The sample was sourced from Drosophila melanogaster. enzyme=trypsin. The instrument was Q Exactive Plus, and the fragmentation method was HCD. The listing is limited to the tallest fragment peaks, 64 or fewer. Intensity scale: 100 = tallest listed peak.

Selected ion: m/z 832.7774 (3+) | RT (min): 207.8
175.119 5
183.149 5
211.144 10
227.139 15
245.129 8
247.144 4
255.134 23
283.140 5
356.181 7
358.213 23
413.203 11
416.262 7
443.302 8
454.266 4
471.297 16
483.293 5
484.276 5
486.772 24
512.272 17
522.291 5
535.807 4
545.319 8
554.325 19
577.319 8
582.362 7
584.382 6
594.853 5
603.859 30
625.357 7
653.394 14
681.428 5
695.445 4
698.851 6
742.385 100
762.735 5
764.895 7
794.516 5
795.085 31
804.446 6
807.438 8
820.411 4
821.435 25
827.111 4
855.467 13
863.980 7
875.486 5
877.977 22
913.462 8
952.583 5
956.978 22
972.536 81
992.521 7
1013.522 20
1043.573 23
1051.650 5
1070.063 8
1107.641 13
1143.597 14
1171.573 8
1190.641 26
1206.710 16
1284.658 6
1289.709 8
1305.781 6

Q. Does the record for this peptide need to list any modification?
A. No.

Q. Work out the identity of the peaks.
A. {"y1+ +R": 175.119, "y3+ +QI": 416.262, "y7+": 742.385, "y8+ +L": 855.467, "y9+ +H": 992.521, "y12++ +FQE": 698.851, "y14++ +KD": 820.411, "y16++ +SV": 913.462, "y17++ +S": 956.978, "y18++ +L": 1013.522, "y19++ +L": 1070.063, "y20++ +F": 1143.597, "y20+++": 762.735, "y21+++ +P": 795.085, "b2+ +IP": 211.144, "b3+ +F": 358.213, "b4+ +L": 471.297, "b5+ +L": 584.382, "b14++": 821.435, "b15++ +L": 877.977, "a2+": 183.149, "a4+": 443.302, "p-NH3+++": 827.111}

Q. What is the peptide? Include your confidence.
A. IPFLLSSVKDFQEHLPGGDQIR - high